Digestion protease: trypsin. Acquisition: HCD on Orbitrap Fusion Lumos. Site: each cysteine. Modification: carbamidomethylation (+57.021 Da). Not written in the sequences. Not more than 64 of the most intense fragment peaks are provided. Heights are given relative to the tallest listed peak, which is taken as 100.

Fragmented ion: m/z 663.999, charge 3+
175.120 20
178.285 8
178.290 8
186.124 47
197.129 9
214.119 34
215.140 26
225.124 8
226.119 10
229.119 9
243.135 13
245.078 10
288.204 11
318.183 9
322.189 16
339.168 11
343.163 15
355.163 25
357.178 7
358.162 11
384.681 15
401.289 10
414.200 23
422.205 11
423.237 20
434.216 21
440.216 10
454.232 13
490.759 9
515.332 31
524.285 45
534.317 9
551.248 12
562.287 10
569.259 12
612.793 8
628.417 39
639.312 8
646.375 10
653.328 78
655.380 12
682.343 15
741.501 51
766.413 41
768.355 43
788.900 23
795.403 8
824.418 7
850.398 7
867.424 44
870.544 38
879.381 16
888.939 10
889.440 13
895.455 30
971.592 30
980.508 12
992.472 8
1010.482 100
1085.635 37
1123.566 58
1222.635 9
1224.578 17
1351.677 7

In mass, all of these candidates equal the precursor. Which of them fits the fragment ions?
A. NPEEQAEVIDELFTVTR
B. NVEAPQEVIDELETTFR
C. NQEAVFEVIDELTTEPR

Candidate B, NVEAPQEVIDELETTFR. Ion types: b and y; matched: 4 for A, 23 for B and 1 for C.

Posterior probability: 99%
Ions assigned: y1 = 175.120 | a2 = 186.124 | b2 = 214.119 | EL-CO internal = 215.140 | EL-H2O internal = 225.124 | PQ internal = 226.119 | VE internal = 229.119 | EL internal = 243.135 | DE internal = 245.078 | y2 = 322.189 | QEV-H2O internal = 339.168 | b3 = 343.163 | PQE internal = 355.163 | QEV internal = 357.178 | IDE internal = 358.162 | b4 = 414.200 | y3 = 423.237 | PQEV internal = 454.232 | y4 = 524.285 | y9^2 = 562.287 | b6 = 639.312 | y5 = 653.328 | PQEVID internal = 682.343 | y6 = 766.413 | b7 = 768.355 | y13^2 = 788.900 | y14^2 = 824.418 | b8-NH3 = 850.398 | b8 = 867.424 | y15^2 = 888.939 | y15^2 M+1 = 889.440 | y7 = 895.455 | b9 = 980.508 | y8-H2O = 992.472 | y8 = 1010.482 | y9 = 1123.566 | y10 = 1222.635 | b11 = 1224.578 | y11 = 1351.677